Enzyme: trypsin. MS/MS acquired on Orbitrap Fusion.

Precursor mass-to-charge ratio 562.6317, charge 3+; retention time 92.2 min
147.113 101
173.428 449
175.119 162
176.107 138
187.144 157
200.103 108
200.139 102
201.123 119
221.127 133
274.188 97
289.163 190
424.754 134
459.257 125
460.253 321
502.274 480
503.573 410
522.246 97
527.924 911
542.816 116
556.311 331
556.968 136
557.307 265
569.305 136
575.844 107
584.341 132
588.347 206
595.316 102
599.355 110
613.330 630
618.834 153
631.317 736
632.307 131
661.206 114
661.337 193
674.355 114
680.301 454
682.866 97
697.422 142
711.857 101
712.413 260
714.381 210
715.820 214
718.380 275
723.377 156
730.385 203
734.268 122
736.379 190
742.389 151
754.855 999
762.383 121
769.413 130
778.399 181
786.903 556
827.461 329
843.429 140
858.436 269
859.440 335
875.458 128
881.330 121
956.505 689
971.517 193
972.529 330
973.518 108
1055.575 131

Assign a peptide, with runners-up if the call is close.
ITDRILDEVENVNR
Confidence in the match: 99%
Could also be: none

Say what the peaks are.
y1 (175.119); a2 (187.144); y2 (289.163); y4 (502.274); b5 (599.355); y5 (631.317); y6 (730.385); y12++ (736.379); y13++ (786.903); b7 (827.461); b8 (956.505); b9 (1055.575)

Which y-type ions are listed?
y1, y2, y4, y5, y6, y12 and y13.

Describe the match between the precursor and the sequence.
Error in ppm: -0.7 (calculated m/z 562.6321).

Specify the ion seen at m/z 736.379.
The m/z 736.379 peak is y12++, meaning the last 12 residues (DRILDEVENVNR), charge 2+.